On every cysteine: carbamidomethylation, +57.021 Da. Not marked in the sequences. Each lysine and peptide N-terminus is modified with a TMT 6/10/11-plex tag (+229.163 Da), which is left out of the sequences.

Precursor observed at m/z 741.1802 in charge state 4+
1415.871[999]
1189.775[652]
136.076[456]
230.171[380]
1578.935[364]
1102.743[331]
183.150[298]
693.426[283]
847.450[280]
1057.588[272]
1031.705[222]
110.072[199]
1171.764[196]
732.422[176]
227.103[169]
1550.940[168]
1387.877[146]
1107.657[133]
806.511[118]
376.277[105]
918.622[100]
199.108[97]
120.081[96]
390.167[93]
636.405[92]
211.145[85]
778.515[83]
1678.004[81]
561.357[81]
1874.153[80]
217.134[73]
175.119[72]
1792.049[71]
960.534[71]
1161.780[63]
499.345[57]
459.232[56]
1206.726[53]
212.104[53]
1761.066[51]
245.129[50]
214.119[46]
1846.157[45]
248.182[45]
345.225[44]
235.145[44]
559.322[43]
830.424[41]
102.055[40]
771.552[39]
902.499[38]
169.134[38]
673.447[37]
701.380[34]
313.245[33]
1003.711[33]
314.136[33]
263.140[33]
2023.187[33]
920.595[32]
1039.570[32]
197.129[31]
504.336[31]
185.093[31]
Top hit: LKAFLASPEYVNLPIN[+0.9840]GNGKQ
Confidence: 0.95
Other contenders: -
Molecular formula: C128[13C]12H224N29[15N]3O37
Theoretical neutral mass: 2960.6944 Da
Error: -0.9 ppm
Bonds covered: 15 of 20
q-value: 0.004
Taxon: Homo sapiens
Annotation:
- y2, 504.336
- y3, 561.357
- y5, 732.422
- y6, 847.450
- y7, 960.534
- y8, 1057.588
- b3, 771.552
- b4, 918.622
- b5, 1031.705
- b6, 1102.743
- b7, 1189.775
- b9, 1415.871
- b10, 1578.935
- b11, 1678.004
- b12, 1792.049
- y6-NH3, 830.424
- b7-H2O, 1171.764
- a5, 1003.711
- a7, 1161.780
- a9, 1387.877
- a10, 1550.940
- internal LP-CO, 183.150
- internal SP, 185.093
- internal PE-CO, 199.108
- internal LP, 211.145
- internal VN, 214.119
- internal PE, 227.103
- internal YV-CO, 235.145
- internal YV, 263.140
- internal SPE, 314.136
- internal PEY, 390.167
- Imm-E, 102.055
- Imm-F, 120.081
- Imm-Y, 136.076
- whole tag, 230.171

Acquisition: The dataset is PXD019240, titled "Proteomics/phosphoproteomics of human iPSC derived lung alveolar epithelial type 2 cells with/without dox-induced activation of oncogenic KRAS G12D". Taxonomy: Homo sapiens. Conditions of this sample: strain: iPSC line with NKX2-1 GFP and SFTPC tdTomato reporters; material: iPSC-derived alveolar epithelial type 2 cells; genotype: doxycycline-inducible KRAS G12D in AAVS1; extract: whole proteome; tmt mix: doxycycline vs vehicle. Protease used: trypsin. The measurements were made on Q Exactive HF-X. Fragment peaks have been charge-reduced to 1+ wherever their charge could be determined.